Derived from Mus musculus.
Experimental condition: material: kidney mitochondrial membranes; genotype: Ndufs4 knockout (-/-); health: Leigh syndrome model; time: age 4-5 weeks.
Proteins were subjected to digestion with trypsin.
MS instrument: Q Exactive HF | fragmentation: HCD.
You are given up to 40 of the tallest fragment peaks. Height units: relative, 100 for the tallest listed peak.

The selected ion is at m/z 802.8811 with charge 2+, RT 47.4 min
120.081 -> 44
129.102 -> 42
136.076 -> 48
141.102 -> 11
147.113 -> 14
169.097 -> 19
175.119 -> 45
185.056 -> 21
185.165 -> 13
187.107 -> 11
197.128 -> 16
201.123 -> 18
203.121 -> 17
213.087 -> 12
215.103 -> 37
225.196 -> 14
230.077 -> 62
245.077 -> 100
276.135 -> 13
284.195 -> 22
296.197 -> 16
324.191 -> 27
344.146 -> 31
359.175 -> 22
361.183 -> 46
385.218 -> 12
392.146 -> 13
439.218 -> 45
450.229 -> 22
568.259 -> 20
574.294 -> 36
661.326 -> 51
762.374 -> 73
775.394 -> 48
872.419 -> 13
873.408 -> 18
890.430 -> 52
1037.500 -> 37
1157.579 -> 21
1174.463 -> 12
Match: [Gln->pyro-Glu]-QLVDEFQTSGGVGER - 0.99
Calculated mass: 1603.7478 Da | Intensity explained: 62% | Bond coverage: 9 of 14 | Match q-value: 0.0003 | Taxon: Mus musculus | Neutral mass: 1603.748 Da | Residues whose order the peaks leave open: Q1-V3, G10-V12, G13-E14
Peaks accounted for:
- y(1), 175.119
- y(3), 361.183
- y(6), 574.294
- y(7), 661.326
- y(8), 762.374
- y(9), 890.430
- y(10), 1037.500
- b(3), 324.191
- b(4), 439.218
- b(5), 568.259
- y(9)-H2O, 872.419
- y(9)-NH3, 873.408
- a(2), 197.128
- a(3), 296.197
- internal-VD-CO, 187.107
- internal-VD, 215.103
- internal-DE, 245.077
- internal-FQ, 276.135
- internal-VDE, 344.146
- internal-DEF, 392.146
- immonium F, 120.081